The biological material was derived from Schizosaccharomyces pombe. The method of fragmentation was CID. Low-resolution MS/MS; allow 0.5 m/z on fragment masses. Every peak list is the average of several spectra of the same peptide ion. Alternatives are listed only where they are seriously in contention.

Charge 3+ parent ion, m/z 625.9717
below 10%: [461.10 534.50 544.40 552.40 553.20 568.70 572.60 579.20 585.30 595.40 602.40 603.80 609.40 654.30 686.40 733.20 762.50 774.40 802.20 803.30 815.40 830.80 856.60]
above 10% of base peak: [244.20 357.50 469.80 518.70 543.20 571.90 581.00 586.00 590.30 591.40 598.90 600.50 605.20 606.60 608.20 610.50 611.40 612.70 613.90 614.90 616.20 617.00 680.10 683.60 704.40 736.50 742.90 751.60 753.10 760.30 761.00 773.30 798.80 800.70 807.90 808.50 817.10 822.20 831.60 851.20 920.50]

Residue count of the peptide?
Residues: 17.

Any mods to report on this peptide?
Yes - oxidation on M10.

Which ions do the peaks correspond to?
244.20 = y2, 686.40 = y6, 773.30 = y7, 920.50 = y8, 461.10 = y8++, 760.30 = b14++, 817.10 = b15++, 751.60 = b14-H2O++, 807.90 = b15-H2O++, 856.60 = b16-H2O++

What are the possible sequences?
SHESELSSVM[+15.9949]SSEILPK
Confidence in the match: secure
Could also be: none found